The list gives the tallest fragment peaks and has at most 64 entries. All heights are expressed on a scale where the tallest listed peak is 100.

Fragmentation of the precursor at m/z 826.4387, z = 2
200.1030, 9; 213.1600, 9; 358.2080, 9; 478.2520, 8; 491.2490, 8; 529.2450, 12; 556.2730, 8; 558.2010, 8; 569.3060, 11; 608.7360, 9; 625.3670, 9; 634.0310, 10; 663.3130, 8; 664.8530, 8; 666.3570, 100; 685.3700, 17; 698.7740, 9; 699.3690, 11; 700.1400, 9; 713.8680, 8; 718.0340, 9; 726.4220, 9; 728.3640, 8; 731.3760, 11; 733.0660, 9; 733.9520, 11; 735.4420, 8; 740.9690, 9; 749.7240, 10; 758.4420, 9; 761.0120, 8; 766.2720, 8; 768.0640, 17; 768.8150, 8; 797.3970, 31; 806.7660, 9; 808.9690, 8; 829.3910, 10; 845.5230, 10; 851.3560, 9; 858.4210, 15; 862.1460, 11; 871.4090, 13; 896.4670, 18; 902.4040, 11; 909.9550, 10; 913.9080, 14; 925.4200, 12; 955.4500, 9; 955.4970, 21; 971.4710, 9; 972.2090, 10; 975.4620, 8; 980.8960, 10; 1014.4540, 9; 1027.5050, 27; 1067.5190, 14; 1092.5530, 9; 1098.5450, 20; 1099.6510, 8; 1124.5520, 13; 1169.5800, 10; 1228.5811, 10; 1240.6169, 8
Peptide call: LVAQAAAMVMPPNNPK
Probability correct: 99%
Runners-up: -
Monoisotopic mass: 1650.8586 Da
Precursor mass error: +2.6 ppm
Share of listed intensity explained: 32%
Cleavages seen: 10 of 15
From protein: CCT-theta (TGME49_287500, S8F8T7)
Protein positions: 179-194
Organism: Toxoplasma gondii
Precursor neutral mass: 1650.863 Da
Stretches of unproven order: L1-V2, A3-Q4, P12-N13, N14-K16
Fragment matches:
  666.3570 y6
  797.3970 y7
  1027.5050 y9
  1098.5450 y10
  896.4670 y8
  569.3060 y5
  1169.5800 y11
  625.3670 b7
  358.2080 y3
  213.1600 b2
  1240.6169 y12

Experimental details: Species sampled: Toxoplasma gondii ME49. Recorded for this sample: extract: streptavidin enrichment of biotinylated proteins, in-gel tryptic digest. The protease used was trypsin.